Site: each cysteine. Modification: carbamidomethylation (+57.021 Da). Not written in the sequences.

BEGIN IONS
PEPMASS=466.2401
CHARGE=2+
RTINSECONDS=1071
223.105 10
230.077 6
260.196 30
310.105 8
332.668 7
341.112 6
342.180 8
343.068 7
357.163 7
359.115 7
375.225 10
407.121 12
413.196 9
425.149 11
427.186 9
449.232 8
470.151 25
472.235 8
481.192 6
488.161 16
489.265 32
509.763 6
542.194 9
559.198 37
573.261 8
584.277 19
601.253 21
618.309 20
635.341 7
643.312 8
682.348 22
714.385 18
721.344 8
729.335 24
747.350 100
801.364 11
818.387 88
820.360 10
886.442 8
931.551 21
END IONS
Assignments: 230.077 int. ND, 260.196 y2, 375.225 y3, 472.235 y4-NH3, 488.161 int. EEND, 489.265 y4, 618.309 y5, 729.335 y6-H2O, 747.350 y6, 801.364 y7-NH3, 818.387 y7
Possible identities: {"LAEENDLK": 0.99}
Modifications: none
Formula: C39H66N10O16
Monoisotopic mass: 930.4658 Da
Matched intensity: 50%
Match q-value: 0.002
Organism: Caulobacter vibrioides
Observed mass: 930.466 Da

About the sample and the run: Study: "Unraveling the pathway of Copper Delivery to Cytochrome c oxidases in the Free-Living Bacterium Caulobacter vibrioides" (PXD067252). The material is from Caulobacter vibrioides NA1000. Conditions of this sample: strain: NA1000; material: whole cells. Digestion was done with trypsin. These spectra were measured on timsTOF Pro.